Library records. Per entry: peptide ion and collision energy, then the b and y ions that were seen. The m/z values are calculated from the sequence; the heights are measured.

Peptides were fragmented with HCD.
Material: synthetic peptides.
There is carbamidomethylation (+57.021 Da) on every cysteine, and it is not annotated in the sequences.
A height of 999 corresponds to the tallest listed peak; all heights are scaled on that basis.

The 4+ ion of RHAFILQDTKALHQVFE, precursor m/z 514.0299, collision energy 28
148.060 (959) <y1>
256.640 (141) <b4++>
294.167 (67) <b2>
295.129 (443) <y2>
313.182 (109) <b5++>
358.198 (66) <y9+++>
365.204 (146) <b3>
369.724 (87) <b6++>
433.753 (175) <b7++>
476.921 (999) <y12+++>
486.269 (362) <y8++>
491.267 (164) <b8++>
511.288 (197) <b13+++>
512.273 (252) <b4>
536.793 (119) <y9++>
553.974 (568) <b14+++>
586.997 (230) <b15+++>
625.357 (312) <b5>
641.357 (155) <b11++>
658.336 (225) <y11++>
697.899 (95) <b12++>
714.878 (450) <y12++>
738.441 (92) <b6>
766.428 (272) <b13++>

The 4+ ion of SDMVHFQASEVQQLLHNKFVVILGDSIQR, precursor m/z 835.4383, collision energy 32
175.119 (119) <y1>
203.066 (26) <b2>
303.178 (33) <y2>
334.107 (83) <b3>
394.717 (26) <y7++>
416.262 (18) <y3>
433.175 (19) <b4>
451.259 (22) <y8++>
458.703 (13) <b8++>
502.219 (17) <b9++>
503.294 (253) <y4>
566.740 (57) <b10++>
570.234 (92) <b5>
616.274 (49) <b11++>
618.321 (138) <y5>
675.342 (999) <y6>
680.304 (34) <b12++>
717.302 (63) <b6>
744.333 (43) <b13++>
747.369 (53) <b19+++>
780.392 (48) <b20+++>
788.426 (661) <y7>
800.875 (18) <b14++>
813.414 (95) <b21+++>
870.002 (44) <y15++>
901.510 (316) <y8>
916.398 (59) <b8>
925.946 (24) <b16++>
969.526 (33) <y25+++>
1000.579 (177) <y9>
1047.015 (58) <b18++>
1055.545 (22) <b28+++>
1099.647 (42) <y10>
1120.549 (44) <b19++>
1132.473 (115) <b10>
1170.084 (41) <b20++>
1219.618 (52) <b21++>
1231.541 (81) <b11>
1246.715 (25) <y11>
1247.693 (26) <y22++>
1276.160 (23) <b22++>

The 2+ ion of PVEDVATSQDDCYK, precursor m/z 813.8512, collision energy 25
147.113 (68) <y1>
197.128 (578) <b2>
310.176 (73) <y2>
326.171 (410) <b3>
441.198 (871) <b4>
470.207 (150) <y3>
540.266 (533) <b5>
585.234 (152) <y4>
611.304 (311) <b6>
700.261 (118) <y5>
712.351 (147) <b7>
715.791 (36) <y12++>
765.325 (17) <y13++>
799.383 (35) <b8>
828.319 (137) <y6>
915.351 (457) <y7>
927.442 (23) <b9>
1016.399 (633) <y8>
1042.469 (41) <b10>
1087.436 (999) <y9>
1157.496 (35) <b11>
1186.505 (207) <y10>
1301.531 (264) <y11>
1317.526 (21) <b12>
1430.574 (530) <y12>
1480.590 (10) <b13>
1529.642 (76) <y13>